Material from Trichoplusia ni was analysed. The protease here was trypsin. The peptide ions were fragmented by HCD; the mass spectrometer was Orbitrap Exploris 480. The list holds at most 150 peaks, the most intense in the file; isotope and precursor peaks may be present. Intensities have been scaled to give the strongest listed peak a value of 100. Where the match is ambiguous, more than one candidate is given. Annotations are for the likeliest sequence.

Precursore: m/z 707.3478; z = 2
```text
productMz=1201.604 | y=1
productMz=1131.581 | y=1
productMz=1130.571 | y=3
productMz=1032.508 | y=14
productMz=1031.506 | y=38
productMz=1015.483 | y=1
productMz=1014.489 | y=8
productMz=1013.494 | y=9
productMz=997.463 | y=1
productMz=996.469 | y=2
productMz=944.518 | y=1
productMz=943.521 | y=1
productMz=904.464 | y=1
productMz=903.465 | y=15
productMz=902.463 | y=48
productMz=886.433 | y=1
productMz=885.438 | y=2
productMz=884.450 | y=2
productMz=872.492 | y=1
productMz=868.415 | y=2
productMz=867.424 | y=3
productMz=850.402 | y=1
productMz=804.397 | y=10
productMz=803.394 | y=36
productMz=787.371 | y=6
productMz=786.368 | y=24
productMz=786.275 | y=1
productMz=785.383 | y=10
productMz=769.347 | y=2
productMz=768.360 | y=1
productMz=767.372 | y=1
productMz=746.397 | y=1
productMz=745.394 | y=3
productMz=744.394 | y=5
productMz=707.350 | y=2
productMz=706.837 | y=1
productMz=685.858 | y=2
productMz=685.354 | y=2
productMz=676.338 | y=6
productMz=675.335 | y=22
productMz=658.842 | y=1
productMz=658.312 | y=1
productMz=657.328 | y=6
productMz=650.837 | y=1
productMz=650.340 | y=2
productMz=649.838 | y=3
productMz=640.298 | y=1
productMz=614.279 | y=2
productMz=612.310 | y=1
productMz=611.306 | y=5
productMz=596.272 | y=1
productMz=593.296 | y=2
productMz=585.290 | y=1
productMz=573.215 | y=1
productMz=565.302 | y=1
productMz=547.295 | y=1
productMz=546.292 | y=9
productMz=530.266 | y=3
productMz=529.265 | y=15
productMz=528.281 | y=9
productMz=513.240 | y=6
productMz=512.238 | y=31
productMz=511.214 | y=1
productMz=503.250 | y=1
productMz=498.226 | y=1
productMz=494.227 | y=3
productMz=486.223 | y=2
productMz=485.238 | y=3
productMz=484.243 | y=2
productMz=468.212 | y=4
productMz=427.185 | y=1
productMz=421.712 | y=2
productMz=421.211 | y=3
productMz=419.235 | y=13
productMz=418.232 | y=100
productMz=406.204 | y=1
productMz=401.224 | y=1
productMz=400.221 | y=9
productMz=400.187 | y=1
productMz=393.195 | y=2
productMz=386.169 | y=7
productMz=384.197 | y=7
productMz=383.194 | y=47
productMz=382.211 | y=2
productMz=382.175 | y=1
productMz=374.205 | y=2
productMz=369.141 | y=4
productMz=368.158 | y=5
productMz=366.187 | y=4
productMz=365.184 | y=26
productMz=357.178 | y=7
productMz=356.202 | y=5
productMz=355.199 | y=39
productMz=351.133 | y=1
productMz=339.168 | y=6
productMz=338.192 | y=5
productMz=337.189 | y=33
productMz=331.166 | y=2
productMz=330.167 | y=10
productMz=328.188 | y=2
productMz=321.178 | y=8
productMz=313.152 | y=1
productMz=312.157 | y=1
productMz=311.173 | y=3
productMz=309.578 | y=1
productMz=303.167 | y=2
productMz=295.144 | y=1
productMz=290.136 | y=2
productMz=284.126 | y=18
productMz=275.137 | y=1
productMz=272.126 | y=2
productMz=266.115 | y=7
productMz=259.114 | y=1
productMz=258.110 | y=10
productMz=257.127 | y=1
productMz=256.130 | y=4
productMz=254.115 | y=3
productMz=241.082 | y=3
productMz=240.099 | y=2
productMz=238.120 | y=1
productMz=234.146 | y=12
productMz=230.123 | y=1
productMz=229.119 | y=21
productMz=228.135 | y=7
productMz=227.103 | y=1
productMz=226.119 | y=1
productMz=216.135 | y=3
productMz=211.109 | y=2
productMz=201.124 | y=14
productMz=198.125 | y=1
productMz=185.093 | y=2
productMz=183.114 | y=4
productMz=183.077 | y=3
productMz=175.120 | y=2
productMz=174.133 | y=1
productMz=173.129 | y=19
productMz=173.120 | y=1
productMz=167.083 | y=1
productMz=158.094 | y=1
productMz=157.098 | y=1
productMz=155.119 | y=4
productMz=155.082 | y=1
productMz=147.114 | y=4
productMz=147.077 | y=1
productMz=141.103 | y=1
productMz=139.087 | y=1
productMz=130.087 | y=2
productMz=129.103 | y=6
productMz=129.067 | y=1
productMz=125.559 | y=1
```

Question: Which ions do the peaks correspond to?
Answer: 147.114 y1 +K; 234.146 y2 +S; 321.178 y3 +S; 418.232 y4 +P; 546.292 y5 +Q; 675.335 y6 +E; 803.394 y7 +Q; 902.463 y8 +V; 1031.506 y9 +E; 1130.571 y10 +V; 183.077 b2 +[Gln->pyro-Glu]-QA; 284.126 b3 +T; 383.194 b4 +V; 512.238 b5 +E; 611.306 b6 +V; 868.415 b8 +QE; 996.469 b9 +Q; 129.103 y1-H2O; 130.087 y1-NH3; 216.135 y2-H2O; 303.167 y3-H2O; 400.221 y4-H2O; 528.281 y5-H2O; 529.265 y5-NH3; 657.328 y6-H2O; 658.312 y6-NH3; 785.383 y7-H2O; 786.368 y7-NH3; 393.195 y7-H2O++; 884.450 y8-H2O; 885.438 y8-NH3; 1013.494 y9-H2O; 266.115 b3-H2O; 365.184 b4-H2O; 494.227 b5-H2O; 593.296 b6-H2O; 850.402 b8-H2O; 155.082 a2; 256.130 a3; 355.199 a4; 484.243 a5; 707.350 precursor++; 157.098 internal-PS-CO; 167.083 internal-PS-H2O; 173.129 internal-TV-CO; 183.114 internal-TV-H2O; 185.093 internal-PS; 198.125 internal-QP-CO; 201.124 internal-TV; 211.109 internal-VE-H2O; 226.119 internal-QP; 228.135 internal-VQ; 229.119 internal-VE; 240.099 internal-QE-H2O; 254.115 internal-PSS-H2O; 258.110 internal-QE; 272.126 internal-PSS; 295.144 internal-QPS-H2O; 312.157 internal-TVE-H2O; 313.152 internal-QPS; 328.188 internal-VEV; 330.167 internal-TVE; 339.168 internal-EVQ-H2O; 357.178 internal-EVQ; 368.158 internal-QEQ-H2O; 386.169 internal-QEQ; 400.187 internal-QPSS; 485.238 internal-VQEQ; 486.223 internal-EVQE; 174.133 internal-TV-CO 13C; 230.123 internal-VE 13C; 259.114 internal-QE 13C; 356.202 a4 13C; 366.187 b4-H2O 13C; 384.197 b4 13C; 401.224 y4-H2O 13C; 419.235 y4 13C; 513.240 b5 13C; 530.266 y5-NH3 13C; 547.295 y5 13C; 612.310 b6 13C; 676.338 y6 13C; 787.371 y7-NH3 13C; 804.397 y7 13C; 903.465 y8 13C; 904.464 y8 13C2; 1014.489 y9-H2O 13C; 1032.508 y9 13C; 1131.581 y10 13C

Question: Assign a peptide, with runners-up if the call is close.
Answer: [Gln->pyro-Glu]-QATVEVQEQPSSK [very high, 99%]

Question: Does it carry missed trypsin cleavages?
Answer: No.